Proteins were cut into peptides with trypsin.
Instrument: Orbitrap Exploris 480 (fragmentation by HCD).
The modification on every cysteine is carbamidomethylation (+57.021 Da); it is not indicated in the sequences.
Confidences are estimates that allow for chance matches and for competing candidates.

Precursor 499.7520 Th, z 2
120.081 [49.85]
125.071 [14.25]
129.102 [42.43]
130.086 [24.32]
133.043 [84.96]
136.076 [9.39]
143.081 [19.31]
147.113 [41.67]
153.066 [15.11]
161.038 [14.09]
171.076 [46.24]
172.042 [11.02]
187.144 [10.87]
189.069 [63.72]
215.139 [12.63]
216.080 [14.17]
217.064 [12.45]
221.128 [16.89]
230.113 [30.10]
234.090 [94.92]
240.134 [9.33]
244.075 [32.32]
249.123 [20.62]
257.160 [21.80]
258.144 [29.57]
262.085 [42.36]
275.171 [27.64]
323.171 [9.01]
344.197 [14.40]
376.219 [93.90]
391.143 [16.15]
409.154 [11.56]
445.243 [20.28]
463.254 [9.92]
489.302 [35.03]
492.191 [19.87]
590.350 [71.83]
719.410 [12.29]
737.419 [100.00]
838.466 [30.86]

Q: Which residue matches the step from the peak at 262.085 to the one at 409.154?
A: Taking the difference yields 147.069, in agreement with phenylalanine (F), residue mass 147.068.

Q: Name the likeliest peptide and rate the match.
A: CTFTITQK
Probability: 99%
Other possibilities: none

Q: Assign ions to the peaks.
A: 147.11: y(1), 275.17: y(2), 376.22: y(3), 489.30: y(4), 590.35: y(5), 737.42: y(6), 838.47: y(7), 262.09: b(2), 409.15: b(3), 129.10: y(1)-H2O, 130.09: y(1)-NH3, 257.16: y(2)-H2O, 258.14: y(2)-NH3, 719.41: y(6)-H2O, 244.08: b(2)-H2O, 391.14: b(3)-H2O, 492.19: b(4)-H2O, 133.04: a(1), 234.09: a(2), 187.14: int TI-CO, 215.14: int TI, 221.13: int TF-CO, 230.11: int TQ, 249.12: int TF, 463.25: int TFTI, 120.08: Imm-F